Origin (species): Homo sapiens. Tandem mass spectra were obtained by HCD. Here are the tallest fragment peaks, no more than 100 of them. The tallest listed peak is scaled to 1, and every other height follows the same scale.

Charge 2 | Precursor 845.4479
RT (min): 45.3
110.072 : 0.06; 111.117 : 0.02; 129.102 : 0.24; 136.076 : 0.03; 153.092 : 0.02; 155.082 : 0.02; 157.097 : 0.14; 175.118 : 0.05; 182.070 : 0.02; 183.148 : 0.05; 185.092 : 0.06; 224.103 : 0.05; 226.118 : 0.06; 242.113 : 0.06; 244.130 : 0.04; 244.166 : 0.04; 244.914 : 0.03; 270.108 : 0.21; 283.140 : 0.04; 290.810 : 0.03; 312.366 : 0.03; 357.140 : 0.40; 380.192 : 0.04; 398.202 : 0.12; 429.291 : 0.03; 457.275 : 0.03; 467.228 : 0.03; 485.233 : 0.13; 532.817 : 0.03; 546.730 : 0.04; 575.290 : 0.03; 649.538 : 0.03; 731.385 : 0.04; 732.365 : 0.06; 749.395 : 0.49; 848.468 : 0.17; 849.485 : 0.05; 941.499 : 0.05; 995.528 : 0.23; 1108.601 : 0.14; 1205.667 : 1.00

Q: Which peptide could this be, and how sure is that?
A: SPGDKPIFVPLSNYR (prob. 0.99)

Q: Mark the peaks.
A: 136.08 (imm Y), 155.08 (internal PG), 157.10 (a2), 175.12 (y1), 185.09 (b2), 224.10 (b3-H2O), 242.11 (b3), 244.13 (internal DK), 270.11 (internal PGD), 357.14 (b4), 398.20 (internal PGDK), 467.23 (b5-H2O), 485.23 (b5), 731.39 (y6-H2O), 732.37 (y6-NH3), 749.40 (y6), 848.47 (y7), 941.50 (b9), 995.53 (y8), 1108.60 (y9), 1205.67 (y10)

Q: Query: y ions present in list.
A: y1, y6, y7, y8, y9 and y10.

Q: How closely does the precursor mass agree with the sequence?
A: theoretical_mz=845.4516; error=-4.4 ppm.

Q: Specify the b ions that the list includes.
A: b2, b3, b4, b5 and b9.